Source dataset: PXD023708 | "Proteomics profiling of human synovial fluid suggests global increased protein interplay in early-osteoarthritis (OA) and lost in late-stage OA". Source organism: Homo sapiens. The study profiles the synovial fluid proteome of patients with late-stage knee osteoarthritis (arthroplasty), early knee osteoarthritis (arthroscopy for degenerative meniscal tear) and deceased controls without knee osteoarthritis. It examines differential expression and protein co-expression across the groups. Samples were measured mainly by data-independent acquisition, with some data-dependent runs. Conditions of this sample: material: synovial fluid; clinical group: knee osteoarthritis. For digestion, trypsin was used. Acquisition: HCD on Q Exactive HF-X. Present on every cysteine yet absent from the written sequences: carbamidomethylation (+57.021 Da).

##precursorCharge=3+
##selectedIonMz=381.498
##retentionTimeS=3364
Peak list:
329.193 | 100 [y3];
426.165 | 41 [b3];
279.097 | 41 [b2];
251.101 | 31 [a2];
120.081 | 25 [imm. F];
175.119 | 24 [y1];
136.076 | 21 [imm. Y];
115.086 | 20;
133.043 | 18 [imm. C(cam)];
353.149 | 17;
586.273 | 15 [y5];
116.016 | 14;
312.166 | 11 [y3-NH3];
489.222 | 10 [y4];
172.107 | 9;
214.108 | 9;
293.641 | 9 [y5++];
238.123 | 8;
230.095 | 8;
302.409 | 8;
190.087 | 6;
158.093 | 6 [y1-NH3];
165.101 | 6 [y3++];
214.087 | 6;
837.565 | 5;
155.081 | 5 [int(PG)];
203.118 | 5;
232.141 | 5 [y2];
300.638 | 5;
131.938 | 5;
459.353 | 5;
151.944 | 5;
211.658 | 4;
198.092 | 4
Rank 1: DYFMPCPGR (high, 99%)
Elemental formula: C50H71N13O14S2
Theoretical neutral mass: 1141.4685 Da
Intensity explained: 72%
Taxon: Homo sapiens
Stretches of unproven order: D1-Y2